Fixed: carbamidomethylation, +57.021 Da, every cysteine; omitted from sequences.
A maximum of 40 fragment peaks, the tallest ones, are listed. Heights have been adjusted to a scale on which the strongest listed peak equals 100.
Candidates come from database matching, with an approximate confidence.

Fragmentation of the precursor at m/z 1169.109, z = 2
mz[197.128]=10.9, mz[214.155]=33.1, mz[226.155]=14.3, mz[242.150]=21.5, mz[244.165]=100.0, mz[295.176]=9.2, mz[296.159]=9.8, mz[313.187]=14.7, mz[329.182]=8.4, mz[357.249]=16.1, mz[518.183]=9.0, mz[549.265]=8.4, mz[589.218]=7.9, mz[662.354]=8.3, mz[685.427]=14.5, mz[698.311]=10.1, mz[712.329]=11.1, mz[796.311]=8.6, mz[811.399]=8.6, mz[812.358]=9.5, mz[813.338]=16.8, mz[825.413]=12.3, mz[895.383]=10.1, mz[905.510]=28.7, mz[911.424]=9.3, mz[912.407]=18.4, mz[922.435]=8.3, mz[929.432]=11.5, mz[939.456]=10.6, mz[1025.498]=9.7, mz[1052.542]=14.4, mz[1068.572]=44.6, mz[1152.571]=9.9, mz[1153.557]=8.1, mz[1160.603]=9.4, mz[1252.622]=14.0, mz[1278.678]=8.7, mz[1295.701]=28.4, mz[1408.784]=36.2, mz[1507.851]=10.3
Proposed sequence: QIASSNNDVLQVYGYSQLIPK
How sure: high, 99%
Chemical formula: C104H165N27O34; Cleavages seen: 10 of 20; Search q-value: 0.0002; Protein: VWFA domain-containing protein (PMEA_00009234, A0AAU9WQ06); Neutral mass: 2336.203 Da; Order not shown by the fragments: Q1-I2, S4-D8, Q11-V12, G14-Y15, S16-L18, P20-K21
Peak identities: 244.165 (y2 +PK), 357.249 (y3 +I), 685.427 (y6 +SQL), 905.510 (y8 +GY), 1068.572 (y9 +Y), 1295.701 (y11 +QV), 1408.784 (y12 +L), 1507.851 (y13 +V), 242.150 (b2 +QI), 313.187 (b3 +A), 929.432 (b9), 226.155 (y2-H2O), 1278.678 (y11-NH3), 295.176 (b3-H2O), 296.159 (b3-NH3), 698.311 (b7-NH3), 812.358 (b8-H2O), 813.338 (b8-NH3), 911.424 (b9-H2O), 912.407 (b9-NH3), 1025.498 (b10-NH3), 1152.571 (b11-H2O), 1153.557 (b11-NH3), 1252.622 (b12-NH3), 214.155 (a2), 1160.603 (parent-NH3^2), 329.182 (internal SQL)

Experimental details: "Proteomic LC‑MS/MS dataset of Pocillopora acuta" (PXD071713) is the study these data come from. Sample origin: Pocillopora acuta. Recorded for this sample: material: whole larvae (pool of 10); time: planula larva. Digestion protease: trypsin. The spectra come from Q Exactive HF, and fragmentation was by HCD.